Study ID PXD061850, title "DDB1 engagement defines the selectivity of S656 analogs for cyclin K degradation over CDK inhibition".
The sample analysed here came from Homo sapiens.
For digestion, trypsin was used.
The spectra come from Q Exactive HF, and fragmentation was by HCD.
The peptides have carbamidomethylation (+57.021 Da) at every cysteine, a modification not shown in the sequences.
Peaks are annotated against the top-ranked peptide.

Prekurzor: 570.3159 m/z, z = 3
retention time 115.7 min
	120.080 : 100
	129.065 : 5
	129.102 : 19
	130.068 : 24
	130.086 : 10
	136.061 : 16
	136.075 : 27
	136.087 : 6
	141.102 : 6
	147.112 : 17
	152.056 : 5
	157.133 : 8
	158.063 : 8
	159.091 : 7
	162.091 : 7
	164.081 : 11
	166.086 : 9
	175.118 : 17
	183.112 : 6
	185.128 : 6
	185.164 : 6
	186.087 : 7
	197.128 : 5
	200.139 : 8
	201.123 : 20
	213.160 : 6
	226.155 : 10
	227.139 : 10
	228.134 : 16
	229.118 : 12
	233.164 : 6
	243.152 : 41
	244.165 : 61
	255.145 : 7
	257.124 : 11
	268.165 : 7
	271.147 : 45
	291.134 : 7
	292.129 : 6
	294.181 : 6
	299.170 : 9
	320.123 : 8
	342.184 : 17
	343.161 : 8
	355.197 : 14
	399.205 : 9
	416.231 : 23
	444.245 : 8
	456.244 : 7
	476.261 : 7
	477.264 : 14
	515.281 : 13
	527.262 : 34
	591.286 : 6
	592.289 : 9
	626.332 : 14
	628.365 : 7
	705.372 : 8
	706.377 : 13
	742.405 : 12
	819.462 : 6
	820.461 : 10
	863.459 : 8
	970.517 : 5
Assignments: {"147.112": "y1+", "244.165": "y2+", "444.245": "y4+", "515.281": "y5+", "628.365": "y6+", "742.405": "y7+", "970.517": "y9+", "158.063": "b1+", "271.147": "b2+", "342.184": "b3+", "399.205": "b4+", "527.262": "b5+", "626.332": "b6+", "129.102": "y1-H2O+", "130.086": "y1-NH3+", "226.155": "y2-H2O+", "227.139": "y2-NH3+", "355.197": "y3-H2O+", "130.068": "a1+", "243.152": "a2+", "257.124": "internal-AGQ", "299.170": "internal-NLA", "343.161": "internal-DIN", "456.244": "internal-QVLD"}
Proposed sequence: [Delta:H(2)C(2)]-MIAGQVLDINLAAEPK
Confidence: highly likely, 90%
Runners-up: none
Modified residues: an acetaldehyde adduct on the N-terminus
Theoretical neutral mass: 1707.9229 Da
Precursor mass error: +1.7 ppm
Protein's organism: Homo sapiens
Order not fixed by the main ion series: D8-I9, A13-E14